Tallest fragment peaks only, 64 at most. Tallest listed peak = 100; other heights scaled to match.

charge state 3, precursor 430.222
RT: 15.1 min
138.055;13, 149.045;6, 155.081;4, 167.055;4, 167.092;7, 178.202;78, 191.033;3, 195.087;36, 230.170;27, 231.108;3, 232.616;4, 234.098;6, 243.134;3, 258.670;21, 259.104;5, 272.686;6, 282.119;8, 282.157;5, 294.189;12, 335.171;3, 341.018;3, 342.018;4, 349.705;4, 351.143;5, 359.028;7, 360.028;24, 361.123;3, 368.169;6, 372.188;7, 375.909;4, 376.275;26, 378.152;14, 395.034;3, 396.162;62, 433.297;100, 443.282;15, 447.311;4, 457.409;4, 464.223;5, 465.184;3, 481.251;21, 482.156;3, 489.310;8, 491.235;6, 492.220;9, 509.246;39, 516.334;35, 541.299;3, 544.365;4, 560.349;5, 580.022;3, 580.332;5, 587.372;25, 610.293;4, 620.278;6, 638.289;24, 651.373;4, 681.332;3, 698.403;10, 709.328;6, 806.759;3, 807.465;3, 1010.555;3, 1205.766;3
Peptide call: HGSNLEAM[Oxidation]GK[TMT6plex]
Estimated confidence: confident, 99%
Competing matches: n/a
Mods: oxidation on M8 and a TMT 6/10/11-plex tag on K10
Theoretical neutral mass: 1287.6444 Da
Share of listed intensity explained: 62%
Precursor neutral mass: 1287.644 Da
Residues whose order the peaks leave open: H1-G2
Peak identities:
138.055;13 "unassigned", 149.045;6 "unassigned", 155.081;4 "unassigned", 167.055;4 "unassigned", 167.092;7 "a2", 178.202;78 "unassigned", 191.033;3 "unassigned", 195.087;36 "b2", 230.170;27 "intact tag", 231.108;3 "unassigned", 232.616;4 "unassigned", 234.098;6 "unassigned", 243.134;3 "int LE", 258.670;21 "unassigned", 259.104;5 "int GSN", 272.686;6 "unassigned", 282.119;8 "b3", 282.157;5 "y3-NH3^2", 294.189;12 "unassigned", 335.171;3 "unassigned", 341.018;3 "unassigned", 342.018;4 "unassigned", 349.705;4 "unassigned", 351.143;5 "unassigned", 359.028;7 "unassigned", 360.028;24 "unassigned", 361.123;3 "unassigned", 368.169;6 "a4", 372.188;7 "int GSNL", 375.909;4 "unassigned", 376.275;26 "y1", 378.152;14 "b4-H2O", 395.034;3 "unassigned", 396.162;62 "b4", 433.297;100 "y2", 443.282;15 "unassigned", 447.311;4 "unassigned", 457.409;4 "unassigned", 464.223;5 "unassigned", 465.184;3 "unassigned", 481.251;21 "a5", 482.156;3 "unassigned", 489.310;8 "unassigned", 491.235;6 "b5-H2O", 492.220;9 "b5-NH3", 509.246;39 "b5", 516.334;35 "y3-CH4SO", 541.299;3 "unassigned", 544.365;4 "unassigned", 560.349;5 "unassigned", 580.022;3 "unassigned", 580.332;5 "y3", 587.372;25 "y4-CH4SO", 610.293;4 "a6", 620.278;6 "b6-H2O", 638.289;24 "b6", 651.373;4 "y4", 681.332;3 "a7", 698.403;10 "unassigned", 709.328;6 "b7", 806.759;3 "unassigned", 807.465;3 "unassigned", 1010.555;3 "unassigned", 1205.766;3 "unassigned"

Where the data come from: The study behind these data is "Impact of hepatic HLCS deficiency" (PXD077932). Material from Mus musculus was analysed. Recorded for this sample: run type: fraction series; material: liver; genotype: Hlcs floxed; time: 24 h fasted; tmt mix: eGFP-injected control and iCre-injected Hlcs liver knockout; fraction: 13. The proteins were cleaved with trypsin. The peptide ions were fragmented by HCD; the mass spectrometer was Orbitrap Fusion Lumos.